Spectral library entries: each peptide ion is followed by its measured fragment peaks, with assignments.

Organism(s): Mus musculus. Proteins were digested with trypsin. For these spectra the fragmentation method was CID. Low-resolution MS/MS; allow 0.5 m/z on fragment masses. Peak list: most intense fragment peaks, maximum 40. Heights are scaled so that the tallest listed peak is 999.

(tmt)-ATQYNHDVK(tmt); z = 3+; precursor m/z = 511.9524
364.2 71 y4++
364.8 14
376.2 122 y1
377.2 16 y1 isotope
395.2 23 b5-H2O++
404.3 22 b5++
421.2 17
450.5 19
458.8 71
463.8 22
466.6 20
472.7 94 b6++
475.2 122 y2
476.4 28 y2 isotope
477.1 29
480.1 999
480.8 34
481.5 35
485.6 105
491.3 21
494.3 14
497.2 13
500.3 86
503.0 48
505.6 36
506.2 663 p-H2O+++
521.5 31
522.3 13
530.2 253 b3
579.7 67 b8++
590.2 136 y3
591.2 19 y3 isotope
647.1 13
648.1 35
688.7 17
689.5 21
693.3 32 b4
710.1 16
727.2 24 y4
807.2 83 b5
ID confidence: confident

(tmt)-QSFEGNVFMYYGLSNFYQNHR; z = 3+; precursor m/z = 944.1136
496.2 319
496.9 443
554.2 175 y4
570.1 721
635.2 222 b9++
636.0 329
700.1 217 y5-NH3 or y11++
717.3 999 y5
782.0 210
798.4 224 b11++
827.0 224 b12++
864.3 179 y6
865.3 162
892.3 304 b6
909.4 253
918.3 291
929.1 176
932.9 612
978.2 301 y7
979.2 176 y7 isotope
991.4 517 b7
992.3 360 b7 isotope
1030.7 410
1057.7 199 b16++
1058.5 557
1065.3 385 y8
1066.5 457
1068.0 234
1122.5 208
1138.4 222 b8
1139.4 266 b17++
1235.4 289 y10
1236.4 436
1237.4 267
1269.5 395 b9
1270.4 398 b9 isotope
1271.6 311
1329.6 253
1399.6 280
1433.5 330
ID confidence: confident

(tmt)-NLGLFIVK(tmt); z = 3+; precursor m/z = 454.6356
238.2 33 y2++
294.8 105 y3++
368.3 72 y4++
375.1 11
376.2 390 y1
377.2 40 y1 isotope
387.7 153 b5++
426.1 12
430.3 31
436.3 17
443.3 12
444.3 999 b6++
445.7 22
448.6 37 p-H2O+++
474.5 37
475.2 461 y2
476.1 102 y2 isotope
493.8 706 b7++
494.8 23
588.4 60 y3
627.2 68 b4
628.2 12 b4 isotope
774.3 166 b5
775.3 28 b5 isotope
887.3 34 b6
888.3 11 b6 isotope
ID confidence: confident

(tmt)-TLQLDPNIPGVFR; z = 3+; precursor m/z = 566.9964
229.2 57
286.4 38
288.1 141 y5++
322.2 41
325.2 87
343.2 73
400.8 153 b5++
429.0 109
450.3 999 y8++
478.2 51 y4
485.2 76
506.3 171 b7++
507.7 125 y9++
516.4 44
517.8 94
540.3 252
544.3 38 a3
545.3 40
548.9 273
551.8 51
552.5 50
553.5 71 b8-H2O++
554.4 85
557.5 117
558.1 140 y5-NH3
558.9 42
561.0 208 p-H2O+++
562.7 94 b8++
572.1 126 b3
575.1 568 y5
576.2 104 y5 isotope
685.3 77 b4
689.1 46 b11++
704.2 198
800.2 579 b5
801.3 133 b5 isotope
899.2 175 y8
900.3 62 y8 isotope
1011.3 109 b7
1124.5 72 b8
ID confidence: confident